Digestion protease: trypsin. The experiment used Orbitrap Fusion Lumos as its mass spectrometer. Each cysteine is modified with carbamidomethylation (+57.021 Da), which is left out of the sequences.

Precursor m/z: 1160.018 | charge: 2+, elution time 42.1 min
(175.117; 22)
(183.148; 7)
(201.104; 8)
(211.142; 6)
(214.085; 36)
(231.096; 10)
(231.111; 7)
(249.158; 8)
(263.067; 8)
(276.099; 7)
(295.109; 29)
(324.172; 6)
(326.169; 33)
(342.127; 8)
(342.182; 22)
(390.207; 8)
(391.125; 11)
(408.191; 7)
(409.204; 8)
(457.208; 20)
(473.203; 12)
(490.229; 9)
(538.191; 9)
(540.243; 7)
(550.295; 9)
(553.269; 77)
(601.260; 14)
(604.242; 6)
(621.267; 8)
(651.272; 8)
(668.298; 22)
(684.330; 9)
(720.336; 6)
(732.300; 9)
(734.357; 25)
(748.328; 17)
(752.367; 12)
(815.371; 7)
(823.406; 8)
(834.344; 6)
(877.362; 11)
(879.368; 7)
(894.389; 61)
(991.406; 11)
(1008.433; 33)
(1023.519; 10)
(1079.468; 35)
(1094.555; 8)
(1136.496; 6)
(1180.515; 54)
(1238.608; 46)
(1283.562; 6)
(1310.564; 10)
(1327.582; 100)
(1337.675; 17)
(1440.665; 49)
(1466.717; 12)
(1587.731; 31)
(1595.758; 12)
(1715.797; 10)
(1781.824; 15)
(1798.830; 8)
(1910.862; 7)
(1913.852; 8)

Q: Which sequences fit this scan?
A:
1. MPLDM(+15.99)QFIFTANPEDYTNR (0.99)

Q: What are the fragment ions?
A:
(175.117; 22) y1
(183.148; 7) PL-CO internal
(201.104; 8) a2
(211.142; 6) PL internal
(214.085; 36) ?
(231.096; 10) ?
(231.111; 7) ?
(249.158; 8) ?
(263.067; 8) DM(+15.99) internal
(276.099; 7) M(+15.99)Q internal
(295.109; 29) ?
(324.172; 6) b3-H2O
(326.169; 33) PLD internal
(342.127; 8) PED internal
(342.182; 22) b3
(390.207; 8) y3
(391.125; 11) DM(+15.99)Q internal
(408.191; 7) ?
(409.204; 8) ?
(457.208; 20) b4
(473.203; 12) PLDM(+15.99) internal
(490.229; 9) ?
(538.191; 9) DM(+15.99)QF internal
(540.243; 7) y9++
(550.295; 9) ?
(553.269; 77) y4
(601.260; 14) PLDM(+15.99)Q internal
(604.242; 6) b5
(621.267; 8) ?
(651.272; 8) y5-NH3
(668.298; 22) y5
(684.330; 9) ?
(720.336; 6) ?
(732.300; 9) b6
(734.357; 25) ?
(748.328; 17) PLDM(+15.99)QF internal
(752.367; 12) ?
(815.371; 7) b7-CH4SO
(823.406; 8) ?
(834.344; 6) ?
(877.362; 11) y7-NH3
(879.368; 7) b7
(894.389; 61) y7
(991.406; 11) y8-NH3
(1008.433; 33) y8
(1023.519; 10) ?
(1079.468; 35) y9
(1094.555; 8) ?
(1136.496; 6) ?
(1180.515; 54) y10
(1238.608; 46) ?
(1283.562; 6) ?
(1310.564; 10) y11-NH3
(1327.582; 100) y11
(1337.675; 17) ?
(1440.665; 49) y12
(1466.717; 12) ?
(1587.731; 31) y13
(1595.758; 12) ?
(1715.797; 10) y14
(1781.824; 15) ?
(1798.830; 8) y15-CH4SO
(1910.862; 7) ?
(1913.852; 8) y16-CH4SO